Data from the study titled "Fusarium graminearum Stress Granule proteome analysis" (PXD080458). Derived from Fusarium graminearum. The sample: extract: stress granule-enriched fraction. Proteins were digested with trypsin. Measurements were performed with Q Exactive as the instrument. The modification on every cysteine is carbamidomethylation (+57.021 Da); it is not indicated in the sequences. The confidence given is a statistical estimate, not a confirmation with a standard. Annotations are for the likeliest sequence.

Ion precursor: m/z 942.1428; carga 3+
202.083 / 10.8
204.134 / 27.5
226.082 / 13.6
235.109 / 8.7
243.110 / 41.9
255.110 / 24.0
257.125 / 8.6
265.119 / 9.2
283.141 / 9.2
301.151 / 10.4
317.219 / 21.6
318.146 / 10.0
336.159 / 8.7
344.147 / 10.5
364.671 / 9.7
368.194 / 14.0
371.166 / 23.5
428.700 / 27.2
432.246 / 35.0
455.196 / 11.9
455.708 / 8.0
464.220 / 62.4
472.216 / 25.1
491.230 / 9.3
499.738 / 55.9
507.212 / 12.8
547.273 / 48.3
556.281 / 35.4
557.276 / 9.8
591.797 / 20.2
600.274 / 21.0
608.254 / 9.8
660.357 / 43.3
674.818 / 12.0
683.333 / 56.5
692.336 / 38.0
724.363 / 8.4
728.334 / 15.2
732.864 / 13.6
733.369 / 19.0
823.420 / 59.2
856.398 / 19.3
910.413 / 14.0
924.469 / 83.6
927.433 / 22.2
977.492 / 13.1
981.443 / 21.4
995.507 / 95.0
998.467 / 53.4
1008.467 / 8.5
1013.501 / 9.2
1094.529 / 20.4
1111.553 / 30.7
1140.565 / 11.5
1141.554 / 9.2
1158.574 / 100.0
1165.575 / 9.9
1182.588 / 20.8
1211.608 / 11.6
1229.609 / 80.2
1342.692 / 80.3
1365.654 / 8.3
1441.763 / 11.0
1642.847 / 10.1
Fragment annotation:
m/z 202.083: NS internal
m/z 204.134: y2+
m/z 226.082: b2-NH3+
m/z 235.109: AY internal
m/z 243.110: b2+
m/z 257.125: QQ internal
m/z 265.119: TY internal
m/z 283.141: NSV-H2O internal
m/z 301.151: NSV internal
m/z 317.219: y3+
m/z 318.146: YAT-H2O internal
m/z 336.159: YAT internal
m/z 344.147: IDD internal
m/z 371.166: b3+
m/z 432.246: y4+
m/z 472.216: b4+
m/z 507.212: YIDD internal
m/z 547.273: y5+
m/z 600.274: b6+
m/z 660.357: y6+
m/z 728.334: b7+
m/z 823.420: y7+
m/z 856.398: b8+
m/z 924.469: y8+
m/z 927.433: b9+
m/z 977.492: y9-H2O+
m/z 981.443: b10-NH3+
m/z 995.507: y9+
m/z 998.467: b10+
m/z 1094.529: b11-NH3+
m/z 1111.553: b11+
m/z 1140.565: y10-H2O+
m/z 1141.554: y10-NH3+
m/z 1158.574: y10+
m/z 1182.588: b12+
m/z 1229.609: y11+
m/z 1342.692: y12+
m/z 1365.654: b14-H2O+
m/z 1441.763: y13+
m/z 1642.847: y15+
Putative peptide: NQQTGAQQAALANSVLAYATYIDDLGK [99%]
PTMs: none | Elemental formula: C122H194N34O43 | Calculated monoisotopic mass: 2823.4039 Da | Error: +0.9 ppm | Taxon: Gibberella zeae | Measured neutral mass: 2823.407 Da | Order not shown by the fragments: N1-Q2, G5-A6, N13-S14, G26-K27